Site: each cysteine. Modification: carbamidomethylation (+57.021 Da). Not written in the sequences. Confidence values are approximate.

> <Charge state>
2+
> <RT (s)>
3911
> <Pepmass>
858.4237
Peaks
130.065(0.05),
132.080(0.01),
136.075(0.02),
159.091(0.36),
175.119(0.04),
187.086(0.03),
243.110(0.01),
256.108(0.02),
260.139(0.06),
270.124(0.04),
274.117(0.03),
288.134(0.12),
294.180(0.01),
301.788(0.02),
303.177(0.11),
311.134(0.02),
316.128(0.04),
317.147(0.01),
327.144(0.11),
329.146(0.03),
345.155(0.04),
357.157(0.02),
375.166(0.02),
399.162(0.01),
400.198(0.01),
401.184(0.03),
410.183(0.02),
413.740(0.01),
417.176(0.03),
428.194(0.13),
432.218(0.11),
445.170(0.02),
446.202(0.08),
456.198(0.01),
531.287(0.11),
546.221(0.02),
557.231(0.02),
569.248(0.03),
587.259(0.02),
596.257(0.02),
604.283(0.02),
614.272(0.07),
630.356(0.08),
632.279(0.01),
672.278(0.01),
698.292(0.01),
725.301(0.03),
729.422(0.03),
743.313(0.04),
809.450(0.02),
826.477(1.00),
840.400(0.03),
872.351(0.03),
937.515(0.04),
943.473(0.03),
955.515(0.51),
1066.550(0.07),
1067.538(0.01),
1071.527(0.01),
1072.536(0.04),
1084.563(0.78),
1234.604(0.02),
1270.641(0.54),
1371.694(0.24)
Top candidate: ASWTWEEPVVVEQR
Match confidence: 99%
Modified residues: none; Chemical formula: C78H114N20O24; Theoretical neutral mass: 1714.8315 Da; Precursor error: +0.8 ppm; Intensity explained: 90%; Bonds covered: 11 of 13; Residues the ladder does not order: A1-W3
Fragment assignments:
m/z 159.091: W immonium
m/z 175.119: y1
m/z 256.108: int(SW-H2O)
m/z 260.139: int(WT-CO)
m/z 270.124: int(WT-H2O)
m/z 274.117: int(SW)
m/z 288.134: int(WT)
m/z 303.177: y2
m/z 316.128: int(WE)
m/z 327.144: b3-H2O
m/z 345.155: b3
m/z 357.157: int(SWT-H2O)
m/z 375.166: int(SWT)
m/z 399.162: int(TWE-H2O)
m/z 413.740: y7(2+)
m/z 417.176: int(TWE)
m/z 428.194: b4-H2O
m/z 432.218: y3
m/z 445.170: int(WEE)
m/z 446.202: b4
m/z 531.287: y4
m/z 546.221: int(TWEE)
m/z 604.283: a5
m/z 614.272: b5-H2O
m/z 630.356: y5
m/z 632.279: b5
m/z 729.422: y6
m/z 743.313: b6-H2O
m/z 809.450: y7-NH3
m/z 826.477: y7
m/z 872.351: b7-H2O
m/z 937.515: y8-H2O
m/z 955.515: y8
m/z 1066.550: y9-H2O
m/z 1067.538: y9-NH3
m/z 1084.563: y9
m/z 1270.641: y10
m/z 1371.694: y11

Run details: Species of origin: Sordaria macrospora. Sample details: strain: R19027 (wild type); genotype: wild type; genome: PRJNA391581; material: mycelium; time: 7 days; medium: BMM liquid medium; method: trypsin digestion, pH 8. The protease used was trypsin.